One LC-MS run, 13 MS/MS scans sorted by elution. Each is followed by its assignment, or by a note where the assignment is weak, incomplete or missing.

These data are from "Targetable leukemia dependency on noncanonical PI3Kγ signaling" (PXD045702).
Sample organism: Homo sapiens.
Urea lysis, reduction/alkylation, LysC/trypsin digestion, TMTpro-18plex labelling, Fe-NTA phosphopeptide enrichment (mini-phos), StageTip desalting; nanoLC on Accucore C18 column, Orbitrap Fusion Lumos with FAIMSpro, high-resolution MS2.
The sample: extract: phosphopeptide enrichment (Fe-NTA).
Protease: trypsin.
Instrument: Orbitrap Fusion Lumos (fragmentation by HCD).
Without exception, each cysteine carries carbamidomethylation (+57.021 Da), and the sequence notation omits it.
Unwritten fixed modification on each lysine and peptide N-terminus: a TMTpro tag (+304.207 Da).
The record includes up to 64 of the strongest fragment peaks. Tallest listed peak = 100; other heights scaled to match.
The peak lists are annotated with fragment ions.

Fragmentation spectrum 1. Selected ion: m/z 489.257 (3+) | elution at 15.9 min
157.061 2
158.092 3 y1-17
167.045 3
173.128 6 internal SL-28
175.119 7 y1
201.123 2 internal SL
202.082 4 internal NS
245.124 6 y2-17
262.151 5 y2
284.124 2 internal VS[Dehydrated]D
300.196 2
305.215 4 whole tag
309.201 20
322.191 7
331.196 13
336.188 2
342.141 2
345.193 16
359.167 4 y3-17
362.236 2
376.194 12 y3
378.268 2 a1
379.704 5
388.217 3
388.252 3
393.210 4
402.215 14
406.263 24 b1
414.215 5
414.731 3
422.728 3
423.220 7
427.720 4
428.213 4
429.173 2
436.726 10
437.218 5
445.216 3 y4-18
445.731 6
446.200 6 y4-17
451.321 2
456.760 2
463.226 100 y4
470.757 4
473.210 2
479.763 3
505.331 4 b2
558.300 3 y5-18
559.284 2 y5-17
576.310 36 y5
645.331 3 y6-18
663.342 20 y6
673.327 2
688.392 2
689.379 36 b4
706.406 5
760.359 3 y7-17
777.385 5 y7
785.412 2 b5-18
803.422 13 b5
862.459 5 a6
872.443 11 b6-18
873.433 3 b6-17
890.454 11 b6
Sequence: TVS[Dehydrated]DNSLSNSR (confidence 0.85); or another sequence or form (confidence 0.15)

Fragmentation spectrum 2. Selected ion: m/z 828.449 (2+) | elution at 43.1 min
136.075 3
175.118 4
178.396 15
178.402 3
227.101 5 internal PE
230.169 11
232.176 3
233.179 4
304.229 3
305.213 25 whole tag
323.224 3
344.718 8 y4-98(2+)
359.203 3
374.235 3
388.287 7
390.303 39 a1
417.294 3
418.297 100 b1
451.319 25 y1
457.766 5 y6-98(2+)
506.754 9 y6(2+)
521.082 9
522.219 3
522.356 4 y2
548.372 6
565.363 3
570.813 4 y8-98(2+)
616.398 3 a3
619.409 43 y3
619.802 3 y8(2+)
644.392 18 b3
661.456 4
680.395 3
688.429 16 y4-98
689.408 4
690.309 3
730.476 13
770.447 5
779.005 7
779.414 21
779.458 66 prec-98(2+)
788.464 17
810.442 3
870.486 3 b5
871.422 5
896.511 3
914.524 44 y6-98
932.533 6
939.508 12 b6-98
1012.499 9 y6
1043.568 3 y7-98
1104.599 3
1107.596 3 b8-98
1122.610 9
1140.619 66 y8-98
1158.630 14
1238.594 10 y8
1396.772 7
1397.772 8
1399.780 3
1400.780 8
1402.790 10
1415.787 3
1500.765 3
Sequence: IPEPES[Phospho]PAK (confidence 0.99)

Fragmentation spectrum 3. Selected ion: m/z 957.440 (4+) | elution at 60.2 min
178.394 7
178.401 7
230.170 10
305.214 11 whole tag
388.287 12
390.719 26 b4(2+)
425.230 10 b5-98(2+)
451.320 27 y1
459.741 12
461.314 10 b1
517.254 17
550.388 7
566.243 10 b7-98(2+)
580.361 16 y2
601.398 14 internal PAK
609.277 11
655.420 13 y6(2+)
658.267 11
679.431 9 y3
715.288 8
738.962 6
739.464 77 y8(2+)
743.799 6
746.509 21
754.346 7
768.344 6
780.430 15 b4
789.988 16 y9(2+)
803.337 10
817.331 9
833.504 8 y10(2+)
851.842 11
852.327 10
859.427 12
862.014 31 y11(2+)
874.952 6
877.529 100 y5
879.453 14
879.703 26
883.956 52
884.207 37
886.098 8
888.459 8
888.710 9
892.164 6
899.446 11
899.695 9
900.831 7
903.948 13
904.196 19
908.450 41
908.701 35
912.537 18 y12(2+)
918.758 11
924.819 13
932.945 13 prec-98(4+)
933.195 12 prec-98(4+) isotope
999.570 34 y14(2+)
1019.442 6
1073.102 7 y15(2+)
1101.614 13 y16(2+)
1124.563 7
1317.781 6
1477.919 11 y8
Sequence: RFGDS[Phospho]S[Phospho]DS[Phospho]DNGFSSTGSTPAKPTVEK (confidence 0.90)

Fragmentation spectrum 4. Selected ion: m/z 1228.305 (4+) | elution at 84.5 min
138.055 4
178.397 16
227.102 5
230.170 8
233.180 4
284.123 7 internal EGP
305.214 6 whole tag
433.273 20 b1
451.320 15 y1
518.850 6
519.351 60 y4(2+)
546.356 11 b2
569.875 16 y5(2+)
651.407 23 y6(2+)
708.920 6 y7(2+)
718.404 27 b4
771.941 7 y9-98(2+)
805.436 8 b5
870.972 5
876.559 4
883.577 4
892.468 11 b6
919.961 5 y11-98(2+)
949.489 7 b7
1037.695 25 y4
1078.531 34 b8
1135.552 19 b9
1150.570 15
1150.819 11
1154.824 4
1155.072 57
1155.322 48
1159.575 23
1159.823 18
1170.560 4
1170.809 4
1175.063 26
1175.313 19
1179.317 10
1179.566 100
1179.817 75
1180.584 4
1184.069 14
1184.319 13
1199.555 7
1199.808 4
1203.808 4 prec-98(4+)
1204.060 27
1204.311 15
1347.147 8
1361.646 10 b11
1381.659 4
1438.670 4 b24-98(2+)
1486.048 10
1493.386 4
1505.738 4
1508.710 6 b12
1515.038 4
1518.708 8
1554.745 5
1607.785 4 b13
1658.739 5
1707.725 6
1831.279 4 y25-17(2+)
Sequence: QLGDSSGEGPEFVEEEEEVALRS[Phospho]DS[Phospho]EGS[Phospho]DYTPGKK (confidence 0.80); or another sequence or form (confidence 0.20)

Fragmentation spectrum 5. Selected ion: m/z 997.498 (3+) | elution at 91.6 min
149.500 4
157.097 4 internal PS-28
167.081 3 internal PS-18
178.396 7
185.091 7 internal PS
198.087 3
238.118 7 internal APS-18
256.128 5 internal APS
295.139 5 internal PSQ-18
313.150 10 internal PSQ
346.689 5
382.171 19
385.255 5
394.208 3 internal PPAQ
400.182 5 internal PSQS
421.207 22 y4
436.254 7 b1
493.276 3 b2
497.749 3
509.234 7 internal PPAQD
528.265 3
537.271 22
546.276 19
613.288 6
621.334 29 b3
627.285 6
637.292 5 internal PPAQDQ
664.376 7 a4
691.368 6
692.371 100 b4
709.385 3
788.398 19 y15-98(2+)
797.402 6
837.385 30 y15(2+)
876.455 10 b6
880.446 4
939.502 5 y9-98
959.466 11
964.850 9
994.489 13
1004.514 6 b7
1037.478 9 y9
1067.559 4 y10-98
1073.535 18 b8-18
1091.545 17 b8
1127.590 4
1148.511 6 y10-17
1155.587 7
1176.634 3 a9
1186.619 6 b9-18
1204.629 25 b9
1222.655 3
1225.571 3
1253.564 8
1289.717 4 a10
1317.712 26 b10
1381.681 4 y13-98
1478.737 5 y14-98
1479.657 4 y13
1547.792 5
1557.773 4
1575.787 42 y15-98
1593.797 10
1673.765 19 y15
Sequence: MGQAPSQSLLPPAQDQPRS[Phospho]PVPSAF (confidence 0.99)

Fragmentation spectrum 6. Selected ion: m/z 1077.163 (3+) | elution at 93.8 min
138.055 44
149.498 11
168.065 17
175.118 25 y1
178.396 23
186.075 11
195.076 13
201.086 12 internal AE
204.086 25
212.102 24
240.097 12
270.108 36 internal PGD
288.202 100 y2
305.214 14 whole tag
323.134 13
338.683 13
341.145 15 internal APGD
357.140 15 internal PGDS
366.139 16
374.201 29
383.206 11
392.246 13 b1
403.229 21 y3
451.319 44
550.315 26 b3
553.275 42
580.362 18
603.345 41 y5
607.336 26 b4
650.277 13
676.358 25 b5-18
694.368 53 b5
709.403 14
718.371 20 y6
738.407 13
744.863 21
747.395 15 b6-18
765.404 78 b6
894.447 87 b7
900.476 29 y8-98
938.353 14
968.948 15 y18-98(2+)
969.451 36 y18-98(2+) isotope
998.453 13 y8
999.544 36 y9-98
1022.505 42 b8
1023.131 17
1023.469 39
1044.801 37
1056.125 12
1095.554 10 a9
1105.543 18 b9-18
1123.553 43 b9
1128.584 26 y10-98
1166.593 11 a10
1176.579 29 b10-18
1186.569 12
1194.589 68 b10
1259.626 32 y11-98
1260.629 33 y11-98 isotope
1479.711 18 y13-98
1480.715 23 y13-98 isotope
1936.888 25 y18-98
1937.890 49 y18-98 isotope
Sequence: SSAGSAEQTAPGDSTGYMEVS[Phospho]LDSLDLR via the M+1 peak (confidence 0.99)

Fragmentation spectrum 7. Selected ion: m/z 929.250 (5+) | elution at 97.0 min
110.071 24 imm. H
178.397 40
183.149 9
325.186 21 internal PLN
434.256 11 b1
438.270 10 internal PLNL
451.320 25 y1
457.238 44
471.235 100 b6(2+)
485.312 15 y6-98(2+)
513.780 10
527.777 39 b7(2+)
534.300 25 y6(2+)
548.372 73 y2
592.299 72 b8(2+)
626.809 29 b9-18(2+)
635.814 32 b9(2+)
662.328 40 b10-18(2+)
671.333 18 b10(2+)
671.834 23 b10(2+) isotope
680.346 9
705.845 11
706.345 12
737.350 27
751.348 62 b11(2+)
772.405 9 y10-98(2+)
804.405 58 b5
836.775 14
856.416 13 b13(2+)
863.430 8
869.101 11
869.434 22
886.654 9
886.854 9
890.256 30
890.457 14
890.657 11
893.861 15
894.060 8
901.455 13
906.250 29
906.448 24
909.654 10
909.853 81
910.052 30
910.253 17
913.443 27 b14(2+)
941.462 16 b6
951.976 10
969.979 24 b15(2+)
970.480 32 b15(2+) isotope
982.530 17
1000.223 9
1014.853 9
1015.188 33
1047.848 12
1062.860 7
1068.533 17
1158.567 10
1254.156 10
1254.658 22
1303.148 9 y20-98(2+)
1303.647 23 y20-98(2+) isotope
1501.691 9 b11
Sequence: EGPTDHLESACPLNLPLQNNHTAADMYLS[Phospho]PVRS[Phospho]PK via the M+1 peak (confidence 0.80); or EGPTDHLESACPLNLPLQNNHTAADMY[Phospho]LSPVRS[Phospho]PK via the M+1 peak (confidence 0.10)

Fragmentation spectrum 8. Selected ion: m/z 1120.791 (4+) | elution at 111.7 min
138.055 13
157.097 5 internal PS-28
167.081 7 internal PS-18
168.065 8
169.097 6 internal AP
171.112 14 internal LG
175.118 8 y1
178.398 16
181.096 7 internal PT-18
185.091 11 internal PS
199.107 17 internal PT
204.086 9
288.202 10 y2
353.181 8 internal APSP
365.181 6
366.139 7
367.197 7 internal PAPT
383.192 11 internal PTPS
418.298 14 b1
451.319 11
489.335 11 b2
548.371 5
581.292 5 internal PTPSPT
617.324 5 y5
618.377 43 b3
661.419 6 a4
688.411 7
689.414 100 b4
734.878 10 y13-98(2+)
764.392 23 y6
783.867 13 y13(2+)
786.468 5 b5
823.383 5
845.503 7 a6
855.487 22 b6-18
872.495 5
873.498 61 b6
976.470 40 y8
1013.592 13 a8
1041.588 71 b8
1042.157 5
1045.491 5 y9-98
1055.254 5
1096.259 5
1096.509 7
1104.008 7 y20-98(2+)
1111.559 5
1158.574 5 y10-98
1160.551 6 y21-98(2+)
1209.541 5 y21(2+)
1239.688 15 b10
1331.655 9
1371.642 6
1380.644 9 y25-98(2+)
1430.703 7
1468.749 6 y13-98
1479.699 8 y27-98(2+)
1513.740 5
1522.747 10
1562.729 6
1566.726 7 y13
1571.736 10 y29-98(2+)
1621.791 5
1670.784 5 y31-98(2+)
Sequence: LAEAPSPAPTPSPTPVEDLGPQTSTS[Phospho]PGRLS[Phospho]PDFAEELR via the M+1 peak (confidence 0.85); or LAEAPSPAPTPSPTPVEDLGPQTS[Phospho]TSPGRLS[Phospho]PDFAEELR via the M+1 peak (confidence 0.05)

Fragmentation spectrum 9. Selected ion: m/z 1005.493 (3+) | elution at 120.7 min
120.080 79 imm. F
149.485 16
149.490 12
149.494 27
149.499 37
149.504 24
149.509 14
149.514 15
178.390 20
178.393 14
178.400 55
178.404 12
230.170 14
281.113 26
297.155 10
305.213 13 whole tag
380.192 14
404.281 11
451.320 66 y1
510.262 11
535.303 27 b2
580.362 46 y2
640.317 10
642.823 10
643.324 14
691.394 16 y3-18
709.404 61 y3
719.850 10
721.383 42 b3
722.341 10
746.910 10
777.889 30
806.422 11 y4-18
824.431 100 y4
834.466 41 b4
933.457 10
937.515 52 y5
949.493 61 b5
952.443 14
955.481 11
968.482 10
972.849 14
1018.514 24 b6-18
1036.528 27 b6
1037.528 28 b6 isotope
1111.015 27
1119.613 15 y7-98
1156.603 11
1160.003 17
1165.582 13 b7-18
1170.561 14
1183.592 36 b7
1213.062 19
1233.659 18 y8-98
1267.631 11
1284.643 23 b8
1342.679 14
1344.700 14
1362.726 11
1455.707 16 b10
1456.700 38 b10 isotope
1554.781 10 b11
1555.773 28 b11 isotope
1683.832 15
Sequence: TEWLDSFTGNVQNS[Phospho]LLDEEK via the M+1 peak (confidence 0.80); or TEWLDSFTGNVQ[Deamidated]NS[Phospho]LLDEEK (confidence 0.10)

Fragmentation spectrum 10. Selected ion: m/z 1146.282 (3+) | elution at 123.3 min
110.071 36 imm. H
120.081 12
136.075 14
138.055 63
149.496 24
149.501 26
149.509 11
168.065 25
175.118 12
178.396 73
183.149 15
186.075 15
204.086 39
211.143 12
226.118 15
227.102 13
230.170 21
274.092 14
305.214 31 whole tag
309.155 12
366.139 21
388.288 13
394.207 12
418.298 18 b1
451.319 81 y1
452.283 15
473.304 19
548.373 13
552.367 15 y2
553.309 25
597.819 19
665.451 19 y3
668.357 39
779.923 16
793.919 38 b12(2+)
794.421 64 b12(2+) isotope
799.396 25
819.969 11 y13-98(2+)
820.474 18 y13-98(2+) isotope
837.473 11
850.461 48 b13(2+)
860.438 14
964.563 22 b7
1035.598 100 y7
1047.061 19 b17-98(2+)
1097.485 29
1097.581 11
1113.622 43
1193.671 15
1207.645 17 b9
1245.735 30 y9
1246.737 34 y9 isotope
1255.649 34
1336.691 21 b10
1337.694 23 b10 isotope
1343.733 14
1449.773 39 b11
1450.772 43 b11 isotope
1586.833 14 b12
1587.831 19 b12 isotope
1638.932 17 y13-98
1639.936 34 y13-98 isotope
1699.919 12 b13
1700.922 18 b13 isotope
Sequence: LTTTSGVQDELHLPLNS[Phospho]PLPGSELTK via the M+1 peak (confidence 0.90)

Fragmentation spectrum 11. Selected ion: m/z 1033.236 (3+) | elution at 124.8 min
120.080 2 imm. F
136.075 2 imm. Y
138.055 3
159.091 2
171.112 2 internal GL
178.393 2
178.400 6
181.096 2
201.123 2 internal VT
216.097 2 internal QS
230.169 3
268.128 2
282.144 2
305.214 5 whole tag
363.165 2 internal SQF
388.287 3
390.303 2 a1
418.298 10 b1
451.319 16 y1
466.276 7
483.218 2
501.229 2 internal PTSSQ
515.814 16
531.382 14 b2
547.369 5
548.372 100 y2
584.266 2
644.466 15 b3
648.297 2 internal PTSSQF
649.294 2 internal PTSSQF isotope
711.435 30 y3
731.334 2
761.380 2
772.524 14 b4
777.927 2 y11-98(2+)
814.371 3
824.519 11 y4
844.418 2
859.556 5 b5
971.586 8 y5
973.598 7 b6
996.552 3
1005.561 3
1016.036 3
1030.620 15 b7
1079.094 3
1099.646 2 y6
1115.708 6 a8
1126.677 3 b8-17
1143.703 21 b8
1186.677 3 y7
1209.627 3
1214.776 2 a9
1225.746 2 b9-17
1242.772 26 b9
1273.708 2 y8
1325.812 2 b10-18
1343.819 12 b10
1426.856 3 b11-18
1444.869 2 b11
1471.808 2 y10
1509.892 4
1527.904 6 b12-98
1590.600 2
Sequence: LIIQSNGLVTTT[Phospho]PTSSQFLYPK via the M+1 peak (confidence 0.98)

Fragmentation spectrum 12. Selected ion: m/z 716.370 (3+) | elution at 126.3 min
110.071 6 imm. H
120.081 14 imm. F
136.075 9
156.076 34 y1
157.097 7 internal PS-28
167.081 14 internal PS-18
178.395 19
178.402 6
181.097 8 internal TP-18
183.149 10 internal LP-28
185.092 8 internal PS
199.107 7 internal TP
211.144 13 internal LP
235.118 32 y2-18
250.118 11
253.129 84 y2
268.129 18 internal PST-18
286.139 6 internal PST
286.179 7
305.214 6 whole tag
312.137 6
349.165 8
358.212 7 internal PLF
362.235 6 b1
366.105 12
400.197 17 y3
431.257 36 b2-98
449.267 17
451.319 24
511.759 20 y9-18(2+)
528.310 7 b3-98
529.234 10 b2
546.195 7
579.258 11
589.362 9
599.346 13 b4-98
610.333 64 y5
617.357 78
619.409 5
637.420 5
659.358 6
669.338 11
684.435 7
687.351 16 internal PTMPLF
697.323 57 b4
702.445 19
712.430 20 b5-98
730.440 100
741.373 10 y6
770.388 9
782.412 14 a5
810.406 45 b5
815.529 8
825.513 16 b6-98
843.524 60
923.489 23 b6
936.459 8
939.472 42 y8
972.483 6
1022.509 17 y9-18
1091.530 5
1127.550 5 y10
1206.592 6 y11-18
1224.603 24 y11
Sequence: GS[Phospho]PALLPSTPTMPLFPH (confidence 0.99)

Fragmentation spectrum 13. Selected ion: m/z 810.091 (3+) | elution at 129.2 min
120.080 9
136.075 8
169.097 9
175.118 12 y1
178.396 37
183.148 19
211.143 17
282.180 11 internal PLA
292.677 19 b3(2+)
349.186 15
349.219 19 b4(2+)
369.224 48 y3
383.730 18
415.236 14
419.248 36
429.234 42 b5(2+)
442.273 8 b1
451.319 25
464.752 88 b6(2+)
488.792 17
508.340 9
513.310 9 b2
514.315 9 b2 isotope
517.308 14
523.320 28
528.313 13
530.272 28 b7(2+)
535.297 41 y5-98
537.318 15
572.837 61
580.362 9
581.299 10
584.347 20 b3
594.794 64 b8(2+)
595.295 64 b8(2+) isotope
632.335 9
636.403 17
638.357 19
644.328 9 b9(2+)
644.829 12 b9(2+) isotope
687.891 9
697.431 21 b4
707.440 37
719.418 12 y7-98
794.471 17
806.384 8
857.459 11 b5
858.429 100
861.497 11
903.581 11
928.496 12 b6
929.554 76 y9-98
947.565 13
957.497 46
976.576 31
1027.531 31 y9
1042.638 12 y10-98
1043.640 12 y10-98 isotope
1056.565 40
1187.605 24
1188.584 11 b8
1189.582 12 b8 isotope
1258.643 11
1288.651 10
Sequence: HAALCAMEVLPLALPS[Phospho]PPR via the M+1 peak (confidence 0.99)